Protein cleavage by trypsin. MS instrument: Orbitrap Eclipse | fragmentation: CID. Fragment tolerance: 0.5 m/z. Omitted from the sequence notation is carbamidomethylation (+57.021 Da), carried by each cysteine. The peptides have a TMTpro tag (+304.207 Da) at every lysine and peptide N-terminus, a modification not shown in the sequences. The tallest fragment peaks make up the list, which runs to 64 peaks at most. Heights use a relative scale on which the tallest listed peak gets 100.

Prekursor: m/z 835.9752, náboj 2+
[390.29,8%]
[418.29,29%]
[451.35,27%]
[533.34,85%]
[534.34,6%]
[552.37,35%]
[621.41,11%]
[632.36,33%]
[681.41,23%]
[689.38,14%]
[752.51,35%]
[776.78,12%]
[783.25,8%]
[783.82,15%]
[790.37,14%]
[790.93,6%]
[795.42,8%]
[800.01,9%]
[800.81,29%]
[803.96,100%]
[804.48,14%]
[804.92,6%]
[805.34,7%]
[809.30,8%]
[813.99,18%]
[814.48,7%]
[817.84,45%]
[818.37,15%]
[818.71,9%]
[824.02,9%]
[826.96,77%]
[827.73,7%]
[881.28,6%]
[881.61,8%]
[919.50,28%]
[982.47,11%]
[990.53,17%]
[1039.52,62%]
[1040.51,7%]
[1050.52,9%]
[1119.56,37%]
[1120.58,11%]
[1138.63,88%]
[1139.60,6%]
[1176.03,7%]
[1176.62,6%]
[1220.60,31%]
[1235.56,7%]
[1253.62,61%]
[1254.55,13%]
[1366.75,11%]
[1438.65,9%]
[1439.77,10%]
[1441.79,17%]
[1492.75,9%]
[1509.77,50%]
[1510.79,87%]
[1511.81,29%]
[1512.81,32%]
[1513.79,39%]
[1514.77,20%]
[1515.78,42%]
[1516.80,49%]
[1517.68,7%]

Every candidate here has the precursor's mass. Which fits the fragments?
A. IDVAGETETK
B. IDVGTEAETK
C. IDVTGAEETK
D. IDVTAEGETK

(B)
b and y ions matched to peaks: 12 for A, 18 for B, 14 for C and 13 for D.

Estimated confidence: 99%
Annotation:
390.29 a1+
418.29 b1+
451.35 y1+
533.34 b2+
552.37 y2+
632.36 b3+
681.41 y3+
689.38 b4+
752.51 y4+
790.37 b5+
826.96 prec-H2O++
881.61 y5+
919.50 b6+
982.47 y6+
990.53 b7+
1039.52 y7+
1040.51 y7+ iso1
1119.56 b8+
1138.63 y8+
1139.60 y8+ iso1
1220.60 b9+
1235.56 y9-H2O+
1253.62 y9+
1254.55 y9+ iso1